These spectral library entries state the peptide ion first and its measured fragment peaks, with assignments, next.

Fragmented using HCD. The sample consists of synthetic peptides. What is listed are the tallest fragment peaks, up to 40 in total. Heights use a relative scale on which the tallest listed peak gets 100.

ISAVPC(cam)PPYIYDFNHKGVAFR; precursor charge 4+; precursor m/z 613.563
(115.087,13)
(120.081,8) <F immonium>
(133.043,9) <C(cam) immonium>
(136.076,15) <Y immonium>
(143.118,9)
(173.128,12) <a2>
(175.119,11) <y1>
(183.113,19) <b2-H2O>
(201.123,13) <b2>
(230.096,36) <internal-PC(cam)-CO>
(233.128,12) <internal-PY-CO>
(254.150,47) <b3-H2O>
(258.090,54) <internal-PC(cam)>
(261.123,19) <internal-PY>
(272.160,19) <b3>
(343.234,22) <a4>
(358.176,9) <internal-PPY>
(371.228,23) <b4>
(538.295,14) <y9++>
(549.315,41) <y5>
(576.295,9) <y14+++>
(595.807,12) <y10++>
(602.970,8)
(603.304,11)
(608.646,51) <y15+++>
(608.980,63) <y15+++ 13C>
(628.312,16) <b6>
(677.340,31) <y11++>
(733.881,30) <y12++>
(749.349,9) <internal-PPYIYD>
(814.470,11) <y7>
(815.413,18) <y13++>
(855.428,8) <y14-NH3++>
(863.939,49) <y14++>
(903.955,8) <y15-NH3++>
(912.466,100) <y15++>
(928.514,9) <y8>
(1075.579,12) <y9>
(1190.613,10) <y10>
(1353.669,13) <y11>
Estimated confidence: firm, 99%

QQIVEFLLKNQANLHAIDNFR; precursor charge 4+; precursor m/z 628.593
(110.071,4) <H immonium>
(120.081,3) <F immonium>
(129.066,3)
(129.102,5)
(185.165,3)
(212.103,3)
(240.098,11) <b2-NH3>
(257.124,3) <b2>
(325.187,5)
(353.181,10) <b3-NH3>
(436.230,4) <y3>
(436.722,6) <y7++>
(452.249,3) <b4-NH3>
(514.271,4) <y13+++>
(551.965,3) <y14+++>
(552.303,4) <y14+++ 13C>
(587.326,3)
(589.660,4) <y15+++>
(611.005,3)
(619.833,7)
(620.085,9)
(620.335,7)
(624.091,68) <parent-H2O++++>
(624.340,100) <parent-NH3++++>
(624.590,73) <parent-NH3++++ 13C>
(638.684,15) <y16+++>
(664.340,6) <y5>
(675.694,5)
(676.028,8)
(681.698,25) <y17+++>
(706.855,11) <y12++>
(709.045,3)
(714.721,31) <y18+++>
(727.377,4) <b6-H2O>
(735.378,11) <y6>
(752.416,20) <y19+++>
(770.904,10) <y13++>
(827.445,6) <y14++>
(840.464,3) <b7-H2O>
(872.435,4) <y7>
Estimated confidence: firm, 99%